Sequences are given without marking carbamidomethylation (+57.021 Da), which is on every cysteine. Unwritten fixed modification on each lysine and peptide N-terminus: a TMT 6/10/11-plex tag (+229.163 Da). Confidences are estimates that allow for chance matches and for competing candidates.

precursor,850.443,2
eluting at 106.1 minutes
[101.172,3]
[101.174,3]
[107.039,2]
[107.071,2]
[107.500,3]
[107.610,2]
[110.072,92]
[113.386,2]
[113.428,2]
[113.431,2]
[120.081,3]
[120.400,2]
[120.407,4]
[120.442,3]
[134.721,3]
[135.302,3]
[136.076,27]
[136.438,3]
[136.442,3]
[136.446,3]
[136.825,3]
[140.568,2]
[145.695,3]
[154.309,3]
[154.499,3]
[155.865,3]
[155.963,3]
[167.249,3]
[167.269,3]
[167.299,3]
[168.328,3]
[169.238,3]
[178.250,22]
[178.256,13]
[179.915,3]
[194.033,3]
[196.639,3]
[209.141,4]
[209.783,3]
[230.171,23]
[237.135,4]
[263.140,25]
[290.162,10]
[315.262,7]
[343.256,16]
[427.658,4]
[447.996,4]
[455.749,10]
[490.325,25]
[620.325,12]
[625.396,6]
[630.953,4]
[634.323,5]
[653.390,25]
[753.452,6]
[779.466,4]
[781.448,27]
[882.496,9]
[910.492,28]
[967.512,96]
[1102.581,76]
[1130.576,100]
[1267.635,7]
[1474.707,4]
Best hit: IFYQEGYHVAPF [high, 99%]
Modifications: only the fixed ones
Formula: C81[13C]4H115N16[15N]O20
Calculated mass: 1698.8609 Da
Explained intensity: 77%
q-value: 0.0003
Source protein: Cobyric acid synthase (cobQ, B8G242)
Residues: 31-42
Cleavage: one end was not made by the enzyme
Peaks accounted for: b7 1130.576, b6 967.512, Imm-H 110.072, a7 1102.581, b5 910.492, b4 781.448, Imm-Y 136.076, y2 263.140, b3 653.390, b2 490.325, tag ion 230.171, b1 343.256, a5 882.496, a1 315.262, b8 1267.635, a3 625.396, a4 753.452, b8++ 634.323, internal-HV 237.135, internal-HV-CO 209.141, Imm-F 120.081

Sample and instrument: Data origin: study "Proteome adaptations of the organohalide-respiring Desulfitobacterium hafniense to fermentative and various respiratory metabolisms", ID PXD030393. The sample originates from Desulfitobacterium hafniense DCB-2. Sample conditions: strain: DCB-2; material: cells; extract: OFF-Gel peptide fraction; fraction: 05. The proteins were cleaved with trypsin. Mass spectrometer: Orbitrap Fusion Lumos. Fragmentation method: HCD.